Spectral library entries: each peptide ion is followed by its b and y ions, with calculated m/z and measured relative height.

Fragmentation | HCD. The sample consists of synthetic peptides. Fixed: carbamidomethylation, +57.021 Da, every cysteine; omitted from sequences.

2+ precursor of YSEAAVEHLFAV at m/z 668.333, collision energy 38
118.0863	55	y1
189.1234	70	y2
251.1026	100	b2
336.1918	5	y3
380.1452	24	b3
444.1983	11	b8++
449.2758	3	y4
451.1823	18	b4
522.2195	7	b5
586.3348	36	y5
715.3774	11	y6
814.4457	8	y7
885.4828	11	y8
887.3893	27	b8
956.5200	14	y9
1000.4734	19	b9
1085.5626	5	y10
1147.5419	7	b10
1172.5946	7	y11
1218.5790	1	b11

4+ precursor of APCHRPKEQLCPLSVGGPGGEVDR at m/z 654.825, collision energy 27
169.0972	3	b2
175.1190	10	y1
290.1459	2	y2
329.1278	3	b3
365.1799	100	y7++
389.2143	5	y3
393.6907	24	y8++
422.2014	10	y9++
459.8887	3	b11+++
466.1867	2	b4
471.7356	3	y10++
492.2396	14	b12+++
515.2516	3	y11++
518.2569	7	y4
529.9343	7	b13+++
558.9449	19	b14+++
575.2784	19	y5
591.9678	3	b15+++
609.3140	2	b10++
610.9749	8	b16+++
622.2878	8	b5
629.9821	8	b17+++
632.2998	39	y6
689.3293	19	b11++
729.3526	53	y7
776.3843	3	b22+++
786.3741	24	y8
794.3978	24	b13++
814.7266	2	b23+++
837.9138	31	b14++
843.3955	61	y9
887.4480	22	b15++
915.9587	19	b16++
942.4639	7	y10
944.4695	32	b17++
1029.4960	14	y11

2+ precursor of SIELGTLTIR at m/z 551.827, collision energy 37
175.1190	22	y1
201.1234	73	b2
288.2030	6	y2
330.1660	34	b3
389.2507	15	y3
502.3347	16	y4
603.3824	15	y5
660.4039	100	y6
773.4880	65	y7
902.5306	87	y8

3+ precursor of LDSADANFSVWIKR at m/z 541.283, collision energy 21
229.1183	26	b2
316.1503	4	b3
525.2982	3	y8++
560.8167	7	y9++
602.3773	2	y4
618.3302	26	y10++
653.8488	12	y11++
697.3647	100	y12++
754.8782	39	y13++
788.4777	1	y6

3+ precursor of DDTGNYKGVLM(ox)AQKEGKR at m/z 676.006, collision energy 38
175.1190	96	y1
231.0612	88	b2
303.2139	6	y2
309.1901	8	y5++
332.1089	17	b3
360.2354	81	y3
373.2194	3	y6++
389.1303	5	b4
408.7379	13	y7++
482.2556	14	y8++
489.2780	85	y4
538.7977	15	y9++
588.3319	5	y10++
616.8427	30	y11++
617.3729	100	y5
666.2366	12	b6
680.8901	28	y12++
745.4315	49	y6
762.4218	11	y13++
816.4686	93	y7
819.4432	3	y14++
847.9540	6	y15++
851.3530	19	b8
898.4778	4	y16++
950.4214	19	b9
963.5040	11	y8
1063.5055	7	b10
1076.5881	9	y9
1175.6565	2	y10
1232.6780	9	y11

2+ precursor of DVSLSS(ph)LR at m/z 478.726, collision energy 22
175.1190	2	y1
215.1026	37	b2
288.2030	4	y2
302.1347	11	b3
328.1624	2	y5++
371.6784	8	y6++
421.2126	2	y7++
455.2014	4	y3
502.2508	1	b5
542.2334	21	y4
655.3174	15	y5
742.3495	100	y6